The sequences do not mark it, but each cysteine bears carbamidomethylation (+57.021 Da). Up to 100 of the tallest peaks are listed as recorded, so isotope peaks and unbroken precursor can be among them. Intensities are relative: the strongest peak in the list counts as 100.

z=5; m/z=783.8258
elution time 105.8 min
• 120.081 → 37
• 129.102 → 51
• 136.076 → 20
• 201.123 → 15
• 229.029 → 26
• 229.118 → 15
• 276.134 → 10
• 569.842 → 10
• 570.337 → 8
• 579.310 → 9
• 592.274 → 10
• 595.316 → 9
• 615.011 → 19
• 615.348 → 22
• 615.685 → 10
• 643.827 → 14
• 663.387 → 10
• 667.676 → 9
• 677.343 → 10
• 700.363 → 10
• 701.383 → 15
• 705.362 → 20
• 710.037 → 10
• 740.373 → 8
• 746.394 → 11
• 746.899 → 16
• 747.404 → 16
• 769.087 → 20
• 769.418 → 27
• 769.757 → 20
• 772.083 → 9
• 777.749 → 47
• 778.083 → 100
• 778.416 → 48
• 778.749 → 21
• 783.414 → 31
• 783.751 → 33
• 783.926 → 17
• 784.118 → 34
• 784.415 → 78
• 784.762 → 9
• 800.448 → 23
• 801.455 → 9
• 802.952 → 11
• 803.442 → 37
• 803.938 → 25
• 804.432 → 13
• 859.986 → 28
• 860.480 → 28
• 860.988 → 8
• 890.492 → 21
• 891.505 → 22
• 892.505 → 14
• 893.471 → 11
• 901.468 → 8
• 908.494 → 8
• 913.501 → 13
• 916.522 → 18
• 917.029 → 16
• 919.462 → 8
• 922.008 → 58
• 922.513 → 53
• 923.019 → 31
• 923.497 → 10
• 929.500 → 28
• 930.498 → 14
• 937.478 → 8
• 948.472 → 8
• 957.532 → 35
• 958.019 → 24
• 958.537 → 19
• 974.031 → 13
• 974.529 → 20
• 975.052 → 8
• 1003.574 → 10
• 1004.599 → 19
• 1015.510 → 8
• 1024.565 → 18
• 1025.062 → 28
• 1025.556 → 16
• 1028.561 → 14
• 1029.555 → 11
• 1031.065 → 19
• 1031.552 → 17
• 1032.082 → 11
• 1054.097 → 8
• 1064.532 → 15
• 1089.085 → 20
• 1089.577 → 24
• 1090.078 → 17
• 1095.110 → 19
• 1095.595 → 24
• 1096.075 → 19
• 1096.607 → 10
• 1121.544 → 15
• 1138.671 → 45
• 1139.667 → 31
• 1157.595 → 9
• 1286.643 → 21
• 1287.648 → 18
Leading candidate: KAAETTVVEVEEIVDIGAFAPEDIHIPQIYVHRLI - 0.90
PTMs: none; Calculated mass: 3914.0830 Da; Precursor mass error: +2.5 ppm; Bond coverage: 12 of 34; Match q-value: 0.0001; Protein match: Succinyl-CoA:3-ketoacid coenzyme A transferase 1, mitochondrial (OXCT1, P55809); Protein positions: 236-270; Protein's organism: Homo sapiens; Stretches of unproven order: K1-V7, V14-I16, G17-A18, P21-I26, P27-I35
What each peak is:
* 1138.671 = y9
* 569.842 = y9^2
* 922.008 = y15^2
* 615.011 = y15^3
* 957.532 = y16^2 +A
* 1031.065 = y17^2 +F
* 1095.110 = y19^2 +GA
* 701.383 = b7
* 800.448 = b8 +V
* 929.500 = b9 +E
* 1028.561 = b10 +V
* 1157.595 = b11 +E
* 579.310 = b11^2
* 1286.643 = b12 +E
* 643.827 = b12^2
* 700.363 = b13^2 +I
* 913.501 = y15-NH3^2
* 919.462 = b18-NH3^2
* 276.134 = int(GAF)
* 592.274 = int(PEDIH)
* 120.081 = imm. F
* 136.076 = imm. Y
* 615.348 = y15^3 iso1
* 615.685 = y15^3 iso2
* 801.455 = b8 iso1
* 922.513 = y15^2 iso1
* 923.019 = y15^2 iso2
* 930.498 = b9 iso1
* 1029.555 = b10 iso1
* 1139.667 = y9 iso1
* 1287.648 = b12 iso1

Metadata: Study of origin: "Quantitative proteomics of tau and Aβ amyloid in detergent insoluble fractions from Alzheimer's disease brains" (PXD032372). Origin (species): Homo sapiens. The sample: material: frontal cortex; clinical group: Alzheimer's disease. The sample was digested using Lys-N. Fragmentation: HCD; instrument: Orbitrap Eclipse.